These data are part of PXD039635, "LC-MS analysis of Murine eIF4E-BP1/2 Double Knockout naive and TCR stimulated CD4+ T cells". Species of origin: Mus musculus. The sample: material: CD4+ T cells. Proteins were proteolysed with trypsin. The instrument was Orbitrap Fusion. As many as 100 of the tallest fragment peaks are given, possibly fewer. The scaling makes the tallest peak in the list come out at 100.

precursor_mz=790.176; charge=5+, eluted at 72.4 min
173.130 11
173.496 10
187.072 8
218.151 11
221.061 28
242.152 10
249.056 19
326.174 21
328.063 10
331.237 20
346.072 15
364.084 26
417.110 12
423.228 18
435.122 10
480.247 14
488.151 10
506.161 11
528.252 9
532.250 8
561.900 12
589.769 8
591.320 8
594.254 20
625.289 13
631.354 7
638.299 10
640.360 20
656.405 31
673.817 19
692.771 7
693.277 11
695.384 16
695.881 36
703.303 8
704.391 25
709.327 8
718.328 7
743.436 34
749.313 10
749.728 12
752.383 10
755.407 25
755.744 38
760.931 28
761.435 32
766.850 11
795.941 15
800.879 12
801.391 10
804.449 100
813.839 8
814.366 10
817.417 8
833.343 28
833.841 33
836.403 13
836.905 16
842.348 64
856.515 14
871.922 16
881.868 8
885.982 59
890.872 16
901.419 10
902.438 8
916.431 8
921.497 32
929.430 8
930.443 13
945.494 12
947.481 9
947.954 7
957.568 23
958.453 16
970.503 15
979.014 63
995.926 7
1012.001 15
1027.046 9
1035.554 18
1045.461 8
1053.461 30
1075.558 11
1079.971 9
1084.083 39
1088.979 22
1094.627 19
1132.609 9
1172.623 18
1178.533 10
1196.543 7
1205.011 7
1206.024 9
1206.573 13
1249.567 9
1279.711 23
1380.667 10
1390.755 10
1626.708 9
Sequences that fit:
1. C[+58.0055]SDAAGYPHATHDLEGPPLDAYSIQGQHTISPLDLAK (0.99)
Modified residues: carboxymethylation on C1
Elemental formula: C172H260N46O59S
Calculated mass: 3945.8479 Da
Backbone bonds with an ion: 24 of 36
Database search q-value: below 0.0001
Protein: Poly(rC)-binding protein 1 (Pcbp1, P60335)
Stretches of unproven order: C1-S2, G6-D13, G26-Q27, P32-D34, A36-K37
Ion assignments: 218.151 [y2], 331.237 [y3], 656.405 [y6], 743.436 [y7], 856.515 [y8], 957.568 [y9], 1094.627 [y10], 1279.711 [y12], 640.360 [y12(2+)], 704.391 [y13(2+)], 760.931 [y14(2+)], 804.449 [y15(2+)], 885.982 [y16(2+)], 921.497 [y17(2+)], 979.014 [y18(2+)], 1035.554 [y19(2+)], 1084.083 [y20(2+)], 1132.609 [y21(2+)], 755.407 [y21(3+)], 249.056 [b2], 364.084 [b3], 435.122 [b4], 506.161 [b5], 692.771 [b13(2+)], 749.313 [b14(2+)], 813.839 [b15(2+)], 842.348 [b16(2+)], 561.900 [b16(3+)], 890.872 [b17(2+)], 594.254 [b17(3+)], 1053.461 [b20(2+)], 1088.979 [b21(2+)], 631.354 [y12-H2O(2+)], 1390.755 [y13-NH3], 695.384 [y13-H2O(2+)], 695.881 [y13-NH3(2+)], 795.941 [y15-NH3(2+)], 970.503 [y18-NH3(2+)], 1027.046 [y19-NH3(2+)], 1075.558 [y20-NH3(2+)], 346.072 [b3-H2O], 417.110 [b4-H2O], 488.151 [b5-H2O], 833.343 [b16-H2O(2+)], 881.868 [b17-H2O(2+)], 1079.971 [b21-H2O(2+)], 1205.011 [b23-H2O(2+)], 221.061 [a2], 187.072 [int. DA], 242.152 [int. IQ], 326.174 [int. PLD], 423.228 [int. PPLD], 693.277 [b13(2+) iso1], 755.744 [y21(3+) iso1], 761.435 [y14(2+) iso1], 833.841 [b16-H2O(2+) iso1]